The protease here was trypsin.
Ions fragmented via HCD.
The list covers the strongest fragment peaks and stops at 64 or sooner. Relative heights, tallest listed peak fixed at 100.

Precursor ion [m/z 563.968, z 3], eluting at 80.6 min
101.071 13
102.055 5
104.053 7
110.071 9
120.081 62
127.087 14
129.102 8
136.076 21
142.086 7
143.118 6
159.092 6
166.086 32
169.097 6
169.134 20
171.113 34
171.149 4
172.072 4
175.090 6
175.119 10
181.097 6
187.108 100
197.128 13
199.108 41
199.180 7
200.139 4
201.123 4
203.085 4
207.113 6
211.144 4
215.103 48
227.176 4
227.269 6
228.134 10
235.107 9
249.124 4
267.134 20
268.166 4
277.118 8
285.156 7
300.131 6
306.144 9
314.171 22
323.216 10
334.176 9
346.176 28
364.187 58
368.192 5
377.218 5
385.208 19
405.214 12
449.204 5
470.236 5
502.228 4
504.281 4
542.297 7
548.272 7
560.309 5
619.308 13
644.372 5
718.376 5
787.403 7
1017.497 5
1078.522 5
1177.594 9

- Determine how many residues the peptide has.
  16 residues.

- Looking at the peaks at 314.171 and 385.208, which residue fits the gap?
  The step is 71.037; alanine (A) has residue mass 71.037 and matches it.

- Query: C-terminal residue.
  Phenylalanine, F.

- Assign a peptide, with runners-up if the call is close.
  1. DVVAYAVQNGIPVPTF (confident, 99%)

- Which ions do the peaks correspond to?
  101.07: immonium Q | 120.08: immonium F | 136.08: immonium Y | 143.12: int. VA-28 | 166.09: y1 | 169.13: int. PV-28 | 171.11: int. VA | 172.07: int. NG | 181.10: int. PT-18 | 187.11: a2 | 197.13: int. PV | 199.11: int. PT | 200.14: int. VQ-28 | 207.11: int. AY-28 | 211.14: int. IP | 215.10: b2 | 228.13: int. VQ | 235.11: int. AY | 249.12: y2-18 | 267.13: y2 | 268.17: int. GIP | 285.16: int. NGI | 300.13: int. QNG | 306.14: int. AYA | 314.17: b3 | 334.18: int. VAY | 346.18: y3-18 | 364.19: y3 | 385.21: b4 | 405.21: int. VAYA | 542.30: y5-18 | 548.27: b5 | 560.31: y5 | 619.31: b6 | 718.38: b7 | 1017.50: b10

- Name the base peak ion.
  The ion observed at m/z 187.108 is a2. It represents the first 2 residues (DV), charge 1+, minus CO.

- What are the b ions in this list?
  b2, b3, b4, b5, b6, b7 and b10.

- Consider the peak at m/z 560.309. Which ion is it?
  Ion: y5. m/z: 560.309. Corresponds to the last 5 residues (PVPTF), charge 1+.

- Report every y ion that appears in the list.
  y1, y2, y3 and y5.